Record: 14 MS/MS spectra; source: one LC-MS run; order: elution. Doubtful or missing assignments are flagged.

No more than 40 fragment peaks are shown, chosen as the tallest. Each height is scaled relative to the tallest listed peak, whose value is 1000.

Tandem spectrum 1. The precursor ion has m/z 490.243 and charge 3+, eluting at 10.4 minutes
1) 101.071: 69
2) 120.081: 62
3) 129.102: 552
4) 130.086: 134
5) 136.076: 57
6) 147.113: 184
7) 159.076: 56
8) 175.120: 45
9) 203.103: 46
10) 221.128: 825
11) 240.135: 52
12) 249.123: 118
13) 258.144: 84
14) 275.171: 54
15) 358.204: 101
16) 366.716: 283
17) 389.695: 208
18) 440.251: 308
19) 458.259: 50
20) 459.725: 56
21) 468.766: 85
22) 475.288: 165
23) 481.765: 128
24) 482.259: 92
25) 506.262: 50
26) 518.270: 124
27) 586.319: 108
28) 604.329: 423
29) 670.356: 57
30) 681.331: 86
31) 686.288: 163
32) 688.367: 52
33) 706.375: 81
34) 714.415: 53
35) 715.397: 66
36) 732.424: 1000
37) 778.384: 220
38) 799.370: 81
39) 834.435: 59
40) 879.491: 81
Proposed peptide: KNAENIISGHDDR (fairly confident, 90%)
Observed mass: 1467.707 Da
Peak identities: y_1 = 175.120, b_6 = 670.356, y_6 = 686.288, y_7 = 799.370
Another precursor seems to contribute: TFKESLQK (2+, m/z 490.78): y_1 = 147.113, b_2 = 249.123, y_2 = 275.171, y_4 = 475.288, b_4 = 506.262, y_5 = 604.329, b_6 = 706.375, y_6 = 732.424, b_7 = 834.435, y_7 = 879.491

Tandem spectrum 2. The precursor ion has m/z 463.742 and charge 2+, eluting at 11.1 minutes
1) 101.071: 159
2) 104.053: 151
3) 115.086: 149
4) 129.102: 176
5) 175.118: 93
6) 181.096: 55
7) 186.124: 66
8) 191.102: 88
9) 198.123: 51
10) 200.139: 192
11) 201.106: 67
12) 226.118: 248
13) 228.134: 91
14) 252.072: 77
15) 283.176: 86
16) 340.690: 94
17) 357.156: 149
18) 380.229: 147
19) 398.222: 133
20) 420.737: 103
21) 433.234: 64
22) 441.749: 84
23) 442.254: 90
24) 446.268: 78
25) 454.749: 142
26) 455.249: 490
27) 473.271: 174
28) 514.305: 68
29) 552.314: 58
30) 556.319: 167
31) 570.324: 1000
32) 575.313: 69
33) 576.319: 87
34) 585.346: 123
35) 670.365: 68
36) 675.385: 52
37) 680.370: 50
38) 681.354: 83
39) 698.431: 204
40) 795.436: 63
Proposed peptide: MPQPPGKTA (confident, 99%)
Observed mass: 925.469 Da
Peak identities: Imm-Q = 101.071, Imm-M = 104.053, y_2 = 191.102, a_2 = 201.106, y_5-H2O(2+) = 228.134, int. PGK = 283.176, y_7-H2O(2+) = 340.690, b_3 = 357.156, int. PPGK = 380.229, y_8(2+) = 398.222, y_5 = 473.271, y_6-H2O = 552.314, y_6 = 570.324, y_7-H2O = 680.370, y_7-NH3 = 681.354, y_8 = 795.436

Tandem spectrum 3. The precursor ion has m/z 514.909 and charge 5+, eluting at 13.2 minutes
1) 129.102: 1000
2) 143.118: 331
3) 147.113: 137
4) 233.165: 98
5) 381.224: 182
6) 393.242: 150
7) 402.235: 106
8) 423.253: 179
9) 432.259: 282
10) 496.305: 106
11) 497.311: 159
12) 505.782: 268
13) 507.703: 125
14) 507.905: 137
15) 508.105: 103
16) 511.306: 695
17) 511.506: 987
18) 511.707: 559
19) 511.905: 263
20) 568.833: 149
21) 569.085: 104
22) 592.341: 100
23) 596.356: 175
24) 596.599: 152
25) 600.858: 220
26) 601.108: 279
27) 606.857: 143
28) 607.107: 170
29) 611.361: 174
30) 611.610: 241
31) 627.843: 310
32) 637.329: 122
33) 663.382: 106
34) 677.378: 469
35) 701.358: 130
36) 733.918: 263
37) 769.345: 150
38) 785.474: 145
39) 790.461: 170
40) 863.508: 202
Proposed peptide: GLKKEDIERGQVIIKPGTVKPHK (fairly confident, 90%)
Observed mass: 2569.509 Da
Peak identities: y_1-H2O = 129.102, a_2 = 143.118, y_1 = 147.113, y_3 = 381.224, y_8-H2O(2+) = 423.253, y_8(2+) = 432.259, y_9(2+) = 496.305, precursor-H2O(5+) = 511.306, precursor-NH3(5+) = 511.506, precursor-NH3(5+) iso1 = 511.707, precursor-NH3(5+) iso2 = 511.905, y_16(3+) = 596.356, b_11(2+) = 627.843, b_12(2+) = 677.378, b_13(2+) = 733.918, b_14(2+) = 790.461, y_8 = 863.508

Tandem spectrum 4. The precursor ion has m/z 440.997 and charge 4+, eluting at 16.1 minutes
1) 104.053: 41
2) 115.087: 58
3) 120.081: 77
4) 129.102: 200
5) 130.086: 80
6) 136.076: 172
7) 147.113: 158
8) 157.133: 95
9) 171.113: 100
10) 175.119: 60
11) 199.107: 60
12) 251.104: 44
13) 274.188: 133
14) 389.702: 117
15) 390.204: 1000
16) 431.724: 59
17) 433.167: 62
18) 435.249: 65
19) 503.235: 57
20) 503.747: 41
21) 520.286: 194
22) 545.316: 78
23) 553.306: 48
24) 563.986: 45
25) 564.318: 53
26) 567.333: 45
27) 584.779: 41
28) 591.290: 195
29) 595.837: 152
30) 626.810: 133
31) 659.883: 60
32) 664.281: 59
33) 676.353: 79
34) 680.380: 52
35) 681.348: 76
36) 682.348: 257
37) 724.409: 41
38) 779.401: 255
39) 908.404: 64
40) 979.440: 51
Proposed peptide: ALEEKGTARPVYSLAR (fairly confident, 90%)
Observed mass: 1759.959 Da
Peak identities: Imm-Y = 136.076, a_2 = 157.133, y_1 = 175.119, b_5-H2O = 553.306, y_15(3+) = 563.986, y_15(3+) iso1 = 564.318, y_10(2+) = 567.333, y_11(2+) = 595.837, y_12(2+) = 659.883, y_13(2+) = 724.409

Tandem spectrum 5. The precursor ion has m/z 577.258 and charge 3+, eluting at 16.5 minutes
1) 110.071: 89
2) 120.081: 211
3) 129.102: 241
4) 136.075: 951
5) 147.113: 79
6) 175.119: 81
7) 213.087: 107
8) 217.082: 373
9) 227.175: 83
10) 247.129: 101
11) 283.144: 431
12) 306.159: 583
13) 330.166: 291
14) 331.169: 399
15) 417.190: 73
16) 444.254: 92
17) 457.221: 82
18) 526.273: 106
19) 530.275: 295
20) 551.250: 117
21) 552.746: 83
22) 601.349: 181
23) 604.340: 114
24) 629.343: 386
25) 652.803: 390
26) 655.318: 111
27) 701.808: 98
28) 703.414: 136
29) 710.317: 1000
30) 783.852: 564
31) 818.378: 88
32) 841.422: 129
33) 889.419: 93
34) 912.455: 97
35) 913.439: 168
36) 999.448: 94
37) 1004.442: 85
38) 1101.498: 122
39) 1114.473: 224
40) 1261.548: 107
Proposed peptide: YFDSLSRHSSEDMR (fairly confident, 90%)
Observed mass: 1728.752 Da
Peak identities: Imm-H = 110.071, Imm-F = 120.081, Imm-Y = 136.075, y_1 = 175.119, int. SE = 217.082, a_2 = 283.144, y_2 = 306.159, int. SLSR = 444.254, y_9(2+) = 552.746, y_11(2+) = 652.803, y_12-NH3(2+) = 701.808, y_12(2+) = 710.317, y_13(2+) = 783.852, y_8-H2O = 999.448

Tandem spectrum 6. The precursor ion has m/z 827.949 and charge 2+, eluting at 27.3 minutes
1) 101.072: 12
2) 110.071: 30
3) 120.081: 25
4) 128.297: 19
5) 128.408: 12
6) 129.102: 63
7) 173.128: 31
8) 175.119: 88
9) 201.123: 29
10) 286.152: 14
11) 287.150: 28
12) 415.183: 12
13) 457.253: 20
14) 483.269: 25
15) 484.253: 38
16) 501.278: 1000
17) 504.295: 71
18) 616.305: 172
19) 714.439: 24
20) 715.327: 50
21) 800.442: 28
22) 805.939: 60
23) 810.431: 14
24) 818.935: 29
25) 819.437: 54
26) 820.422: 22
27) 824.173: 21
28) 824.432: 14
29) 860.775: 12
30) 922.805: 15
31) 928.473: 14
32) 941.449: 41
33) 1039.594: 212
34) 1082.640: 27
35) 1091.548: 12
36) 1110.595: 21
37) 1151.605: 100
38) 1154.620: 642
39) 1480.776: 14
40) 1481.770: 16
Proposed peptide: TVFRPLPLDDPTQR (fairly confident, 90%)
Observed mass: 1653.883 Da
Peak identities: Imm-Q = 101.072, Imm-F = 120.081, a_2 = 173.128, y_1 = 175.119, b_2 = 201.123, y_2-NH3 = 286.152, y_4-H2O = 483.269, y_4-NH3 = 484.253, y_4 = 501.278, b_4 = 504.295, y_5 = 616.305, precursor-NH3(2+) = 819.437, b_9 = 1039.594, y_10 = 1151.605, b_10 = 1154.620, b_13 = 1480.776, b_13 iso1 = 1481.770

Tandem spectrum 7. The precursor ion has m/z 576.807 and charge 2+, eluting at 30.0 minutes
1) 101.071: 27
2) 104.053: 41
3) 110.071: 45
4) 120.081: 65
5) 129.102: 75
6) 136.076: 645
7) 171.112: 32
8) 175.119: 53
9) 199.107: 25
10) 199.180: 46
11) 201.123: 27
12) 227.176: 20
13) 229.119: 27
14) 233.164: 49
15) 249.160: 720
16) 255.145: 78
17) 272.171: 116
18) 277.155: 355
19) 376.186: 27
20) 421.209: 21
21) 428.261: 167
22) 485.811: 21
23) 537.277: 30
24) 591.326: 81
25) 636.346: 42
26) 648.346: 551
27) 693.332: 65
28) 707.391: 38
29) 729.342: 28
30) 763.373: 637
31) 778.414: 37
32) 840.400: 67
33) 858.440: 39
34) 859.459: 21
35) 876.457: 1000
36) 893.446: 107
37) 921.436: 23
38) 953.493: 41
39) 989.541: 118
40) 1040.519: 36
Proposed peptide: YLLDGYGVPR (confident, 99%)
Observed mass: 1151.599 Da
Peak identities: Imm-Y = 136.076, y_1 = 175.119, int. LL-CO = 199.180, int. LD-CO = 201.123, int. LL = 227.176, int. LD = 229.119, a_2 = 249.160, y_2-NH3 = 255.145, y_2 = 272.171, b_2 = 277.155, y_4 = 428.261, y_5 = 591.326, y_6 = 648.346, y_7 = 763.373, y_8-H2O = 858.440, y_8 = 876.457, y_9 = 989.541
Another precursor seems to contribute: IFDAAVSFGAR (2+, m/z 577.30): b_3 = 376.186, y_5 = 537.277, y_6 = 636.346, y_9 = 893.446, y_10 = 1040.519

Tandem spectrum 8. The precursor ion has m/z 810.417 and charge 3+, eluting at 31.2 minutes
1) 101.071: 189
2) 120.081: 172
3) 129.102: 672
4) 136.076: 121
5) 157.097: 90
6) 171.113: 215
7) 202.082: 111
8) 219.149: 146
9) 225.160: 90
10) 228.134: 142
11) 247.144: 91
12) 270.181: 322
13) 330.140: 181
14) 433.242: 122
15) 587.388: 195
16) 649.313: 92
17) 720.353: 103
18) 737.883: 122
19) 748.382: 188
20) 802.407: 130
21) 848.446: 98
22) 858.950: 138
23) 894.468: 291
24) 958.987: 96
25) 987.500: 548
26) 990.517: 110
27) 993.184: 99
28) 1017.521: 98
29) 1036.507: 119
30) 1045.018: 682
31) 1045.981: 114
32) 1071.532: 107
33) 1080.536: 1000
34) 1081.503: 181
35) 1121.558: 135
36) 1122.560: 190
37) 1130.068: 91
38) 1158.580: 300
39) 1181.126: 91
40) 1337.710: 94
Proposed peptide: LGVADGEALEHSFLNKSVESAQK (confident, 99%)
Observed mass: 2428.229 Da
Peak identities: Imm-Q = 101.071, Imm-F = 120.081, y_1-H2O = 129.102, int. GV = 157.097, b_2 = 171.113, int. LN = 228.134, b_3 = 270.181, y_4 = 433.242, b_14(2+) = 720.353, y_13(2+) = 737.883, y_7 = 748.382, y_14(2+) = 802.407, y_15(2+) = 858.950, y_16(2+) = 894.468, y_17(2+) = 958.987, y_18(2+) = 987.500, y_9 = 990.517, y_19-NH3(2+) = 1036.507, y_19(2+) = 1045.018, y_20-H2O(2+) = 1071.532, y_20(2+) = 1080.536, y_21-NH3(2+) = 1121.558, y_21(2+) = 1130.068, y_22(2+) = 1158.580, y_12 = 1337.710

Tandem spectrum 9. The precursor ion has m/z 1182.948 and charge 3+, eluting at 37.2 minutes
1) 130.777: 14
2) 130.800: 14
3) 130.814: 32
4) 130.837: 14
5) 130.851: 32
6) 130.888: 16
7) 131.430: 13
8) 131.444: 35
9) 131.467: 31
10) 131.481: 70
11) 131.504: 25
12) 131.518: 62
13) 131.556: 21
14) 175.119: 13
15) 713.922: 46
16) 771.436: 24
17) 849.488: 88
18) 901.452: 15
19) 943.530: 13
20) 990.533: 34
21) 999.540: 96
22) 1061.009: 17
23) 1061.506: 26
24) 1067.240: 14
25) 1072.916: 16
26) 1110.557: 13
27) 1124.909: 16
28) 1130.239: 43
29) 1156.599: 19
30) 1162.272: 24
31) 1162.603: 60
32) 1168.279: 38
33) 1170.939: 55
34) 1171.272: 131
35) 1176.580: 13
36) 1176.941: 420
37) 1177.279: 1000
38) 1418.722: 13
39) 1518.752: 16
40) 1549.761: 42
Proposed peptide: SGGELPTQLFRFTDQGDRDITIRPELTASLGR (tentative, 60%); else anything else (tentative, 40%)
Observed mass: 3545.822 Da
Peak identities: y_1 = 175.119, y_13(2+) = 713.922, y_14(2+) = 771.436, y_15(2+) = 849.488, y_9 = 943.530, y_18-H2O(2+) = 990.533, y_18(2+) = 999.540, b_19(2+) = 1061.009, b_19(2+) iso1 = 1061.506, precursor-H2O(3+) = 1176.941, precursor-NH3(3+) = 1177.279, b_14 = 1549.761

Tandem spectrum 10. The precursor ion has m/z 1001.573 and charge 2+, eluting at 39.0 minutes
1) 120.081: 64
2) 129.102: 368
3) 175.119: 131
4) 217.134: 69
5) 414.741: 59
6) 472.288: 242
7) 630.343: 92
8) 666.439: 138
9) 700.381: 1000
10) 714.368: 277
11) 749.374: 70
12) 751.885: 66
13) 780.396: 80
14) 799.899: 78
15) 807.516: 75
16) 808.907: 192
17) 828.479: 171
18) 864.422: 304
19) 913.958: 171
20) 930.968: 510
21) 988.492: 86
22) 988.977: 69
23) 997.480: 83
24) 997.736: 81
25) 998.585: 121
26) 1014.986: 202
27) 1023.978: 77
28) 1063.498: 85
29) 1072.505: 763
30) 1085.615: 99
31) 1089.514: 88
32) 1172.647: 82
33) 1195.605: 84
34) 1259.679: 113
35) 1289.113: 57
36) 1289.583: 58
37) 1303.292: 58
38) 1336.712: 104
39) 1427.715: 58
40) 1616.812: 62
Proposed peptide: VRPLILDGEDLDLPPALR (tentative, 60%); else anything else (tentative, 40%)
Observed mass: 2001.131 Da
Peak identities: y_1 = 175.119, y_6 = 666.439, b_7 = 807.516, b_12 = 1336.712

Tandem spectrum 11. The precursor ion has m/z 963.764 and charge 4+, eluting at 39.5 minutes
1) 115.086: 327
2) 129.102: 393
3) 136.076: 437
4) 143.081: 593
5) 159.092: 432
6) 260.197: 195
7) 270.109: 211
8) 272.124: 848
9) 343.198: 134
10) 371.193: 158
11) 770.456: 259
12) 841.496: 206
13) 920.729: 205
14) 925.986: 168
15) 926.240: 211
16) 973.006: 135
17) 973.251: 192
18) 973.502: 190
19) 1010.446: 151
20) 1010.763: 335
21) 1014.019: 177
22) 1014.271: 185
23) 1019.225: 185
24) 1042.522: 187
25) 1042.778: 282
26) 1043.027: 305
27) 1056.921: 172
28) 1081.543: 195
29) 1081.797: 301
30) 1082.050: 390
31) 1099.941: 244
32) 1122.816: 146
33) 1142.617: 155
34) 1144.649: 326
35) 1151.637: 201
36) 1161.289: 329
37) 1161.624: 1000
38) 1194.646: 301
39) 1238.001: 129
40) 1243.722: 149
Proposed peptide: AAEVGQELSASHELKPIAQETQKYVGFVAPNLWIK (fairly confident, 90%)
Observed mass: 3851.027 Da
Peak identities: a_2 = 115.086, y_1-H2O = 129.102, Imm-Y = 136.076, b_2 = 143.081, Imm-W = 159.092, y_2 = 260.197, b_3 = 272.124, a_4 = 343.198, b_4 = 371.193, y_6 = 770.456, y_7 = 841.496, y_10 = 1144.649, y_20(2+) = 1151.637, y_31(3+) = 1161.289, y_31(3+) iso1 = 1161.624, y_11 = 1243.722

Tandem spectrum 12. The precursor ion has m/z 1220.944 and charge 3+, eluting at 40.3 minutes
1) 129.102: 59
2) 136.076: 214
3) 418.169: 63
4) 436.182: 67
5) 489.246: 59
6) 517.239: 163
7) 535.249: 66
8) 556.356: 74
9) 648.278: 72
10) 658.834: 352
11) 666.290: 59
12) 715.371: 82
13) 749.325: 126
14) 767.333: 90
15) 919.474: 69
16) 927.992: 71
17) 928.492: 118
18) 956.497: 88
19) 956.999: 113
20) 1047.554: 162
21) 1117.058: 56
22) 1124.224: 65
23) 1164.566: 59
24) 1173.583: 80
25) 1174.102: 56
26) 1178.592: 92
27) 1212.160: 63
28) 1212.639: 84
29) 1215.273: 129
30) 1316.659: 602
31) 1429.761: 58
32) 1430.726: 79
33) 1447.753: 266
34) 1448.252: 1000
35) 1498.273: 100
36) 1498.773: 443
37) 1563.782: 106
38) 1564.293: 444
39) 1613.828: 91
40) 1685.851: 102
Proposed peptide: GAYGSVMTPEQVMRELGPGTGLLPGDQAYEGRPVK (fairly confident, 90%)
Observed mass: 3659.810 Da
Peak identities: y_1-H2O = 129.102, Imm-Y = 136.076, b_5-H2O = 418.169, b_5 = 436.182, b_6-H2O = 517.239, b_6 = 535.249, y_5 = 556.356, b_7-H2O = 648.278, y_12(2+) = 658.834, b_7 = 666.290, y_13(2+) = 715.371, b_8-H2O = 749.325, b_8 = 767.333, y_18-NH3(2+) = 919.474, y_18(2+) = 927.992, y_18(2+) iso1 = 928.492, y_19(2+) = 956.497, y_19(2+) iso1 = 956.999, y_9 = 1047.554, b_23-NH3(2+) = 1164.566, y_23-NH3(2+) = 1212.639, precursor-NH3(3+) = 1215.273, y_12 = 1316.659, y_13 = 1429.761, y_27(2+) = 1447.753, y_28(2+) = 1498.273, y_29(2+) = 1563.782

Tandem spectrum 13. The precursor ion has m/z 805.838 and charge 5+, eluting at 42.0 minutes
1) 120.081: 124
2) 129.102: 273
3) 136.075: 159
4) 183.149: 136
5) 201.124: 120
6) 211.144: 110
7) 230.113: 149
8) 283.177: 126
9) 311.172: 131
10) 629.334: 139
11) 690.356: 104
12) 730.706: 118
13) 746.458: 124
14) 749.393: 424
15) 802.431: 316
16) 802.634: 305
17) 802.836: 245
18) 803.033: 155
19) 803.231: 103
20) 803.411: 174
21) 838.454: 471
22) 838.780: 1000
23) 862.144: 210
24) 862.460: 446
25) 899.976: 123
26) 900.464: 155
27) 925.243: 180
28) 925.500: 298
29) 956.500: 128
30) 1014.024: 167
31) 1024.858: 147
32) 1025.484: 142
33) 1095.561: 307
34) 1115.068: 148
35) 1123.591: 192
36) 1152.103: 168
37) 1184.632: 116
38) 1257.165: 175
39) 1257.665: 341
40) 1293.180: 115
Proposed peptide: AGTVTEEKKPVTTVAPLLYDLTSLQREAANRYGFSAK (tentative, 60%); else anything else (tentative, 40%)
Observed mass: 4024.154 Da
Peak identities: Imm-F = 120.081, y_1-H2O = 129.102, Imm-Y = 136.075, y_2-NH3 = 201.124, b_3 = 230.113, b_4-H2O = 311.172, y_19(3+) = 730.706, y_13(2+) = 749.393, precursor-NH3(5+) = 802.431, precursor-NH3(5+) iso1 = 802.634, precursor-NH3(5+) iso2 = 802.836, precursor-NH3(5+) iso3 = 803.033, y_22(3+) = 838.454, y_23(3+) = 862.144, y_16(2+) = 899.976, y_17(2+) = 956.500, y_18(2+) = 1014.024, y_19(2+) = 1095.561, b_11-NH3 = 1123.591, y_20(2+) = 1152.103, y_22(2+) = 1257.165, y_22(2+) iso1 = 1257.665

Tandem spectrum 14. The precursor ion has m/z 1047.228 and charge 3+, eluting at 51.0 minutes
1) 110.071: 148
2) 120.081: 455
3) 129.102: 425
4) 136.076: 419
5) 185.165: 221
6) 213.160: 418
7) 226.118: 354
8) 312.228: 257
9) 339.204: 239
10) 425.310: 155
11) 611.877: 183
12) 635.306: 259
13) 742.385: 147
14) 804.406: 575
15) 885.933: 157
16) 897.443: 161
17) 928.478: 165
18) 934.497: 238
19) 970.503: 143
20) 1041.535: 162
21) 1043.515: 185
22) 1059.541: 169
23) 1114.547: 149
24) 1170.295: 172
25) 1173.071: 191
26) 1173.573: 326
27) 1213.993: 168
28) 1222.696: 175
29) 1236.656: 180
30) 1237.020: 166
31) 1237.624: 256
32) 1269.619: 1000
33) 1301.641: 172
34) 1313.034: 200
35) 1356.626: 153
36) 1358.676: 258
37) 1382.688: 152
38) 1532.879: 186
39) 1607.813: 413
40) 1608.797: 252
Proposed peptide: VLVLLEKGLEQFYPQLPSDIDRYFEK (fairly confident, 90%)
Observed mass: 3138.662 Da
Peak identities: Imm-F = 120.081, y_1-H2O = 129.102, Imm-Y = 136.076, a_2 = 185.165, b_2 = 213.160, int. PQ = 226.118, b_3 = 312.228, int. PQL = 339.204, b_4 = 425.310, b_11(2+) = 611.877, y_10(2+) = 635.306, y_5 = 742.385, y_13(2+) = 804.406, y_14(2+) = 885.933, y_7 = 970.503, precursor-NH3(3+) = 1041.535, y_19(2+) = 1173.071, y_19(2+) iso1 = 1173.573, y_10 = 1269.619, y_21(2+) = 1301.641, y_11 = 1382.688, b_13 = 1532.879, y_13 = 1607.813

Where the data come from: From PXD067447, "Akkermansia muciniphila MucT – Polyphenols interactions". Sample from Akkermansia muciniphila ATCC BAA-835. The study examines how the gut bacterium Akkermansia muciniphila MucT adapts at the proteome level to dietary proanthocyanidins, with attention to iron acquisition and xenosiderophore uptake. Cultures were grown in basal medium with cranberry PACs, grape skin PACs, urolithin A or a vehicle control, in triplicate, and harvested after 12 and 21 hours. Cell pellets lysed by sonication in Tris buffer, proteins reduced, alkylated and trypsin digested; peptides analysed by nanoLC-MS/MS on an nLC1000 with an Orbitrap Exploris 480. Experimental condition: strain: MucT (ATCC BAA-835); material: cells; medium: basal medium; treatment: vehicle control; time: 21 h. Proteins were digested with trypsin. Instrument and fragmentation method: Orbitrap Exploris 480, HCD.